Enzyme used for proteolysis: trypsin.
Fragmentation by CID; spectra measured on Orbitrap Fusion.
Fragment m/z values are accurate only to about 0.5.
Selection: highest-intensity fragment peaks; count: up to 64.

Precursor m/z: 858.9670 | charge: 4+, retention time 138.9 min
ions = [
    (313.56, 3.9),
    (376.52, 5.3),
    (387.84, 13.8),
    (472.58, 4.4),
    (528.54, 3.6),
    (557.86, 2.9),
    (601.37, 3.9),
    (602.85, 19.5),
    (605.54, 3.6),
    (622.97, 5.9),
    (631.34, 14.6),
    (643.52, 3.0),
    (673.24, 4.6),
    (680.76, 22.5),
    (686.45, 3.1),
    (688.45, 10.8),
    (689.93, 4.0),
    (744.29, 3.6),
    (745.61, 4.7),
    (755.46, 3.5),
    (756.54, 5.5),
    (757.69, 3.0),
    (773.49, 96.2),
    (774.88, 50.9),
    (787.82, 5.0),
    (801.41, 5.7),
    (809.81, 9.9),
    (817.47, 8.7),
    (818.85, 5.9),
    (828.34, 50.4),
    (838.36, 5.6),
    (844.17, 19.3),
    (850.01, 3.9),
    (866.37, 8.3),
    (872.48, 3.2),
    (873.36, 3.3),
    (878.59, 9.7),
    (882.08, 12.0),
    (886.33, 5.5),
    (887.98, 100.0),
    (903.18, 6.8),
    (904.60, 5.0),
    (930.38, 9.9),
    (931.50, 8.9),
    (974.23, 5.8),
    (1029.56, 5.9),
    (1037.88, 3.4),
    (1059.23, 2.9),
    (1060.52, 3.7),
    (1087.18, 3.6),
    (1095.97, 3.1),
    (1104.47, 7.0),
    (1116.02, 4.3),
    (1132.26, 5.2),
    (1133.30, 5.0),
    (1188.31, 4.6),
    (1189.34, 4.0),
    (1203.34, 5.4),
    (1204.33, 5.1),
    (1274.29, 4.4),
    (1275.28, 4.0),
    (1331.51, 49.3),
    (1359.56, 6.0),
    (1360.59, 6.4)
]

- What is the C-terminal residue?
  Lysine (K)

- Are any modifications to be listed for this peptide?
  Yes, the peptide bears a TMT 6/10/11-plex tag on the N-terminus, oxidation on M6, a TMT 6/10/11-plex tag on K19 and a TMT 6/10/11-plex tag on K25.

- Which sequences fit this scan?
  (tmt)-NIADLM(ox)TQAGVEELESENK(tmt)IPATQK(tmt)
Estimated probability: 99%
Other possibilities: none found

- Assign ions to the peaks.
  773.49: y5; 809.81: b13++; 844.17: y19+++; 866.37: b14++; 930.38: b15++; 1274.29: b19++; 1331.51: a11; 1359.56: b11; 1360.59: b11 isotope

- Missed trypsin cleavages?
  n = 1; after K19.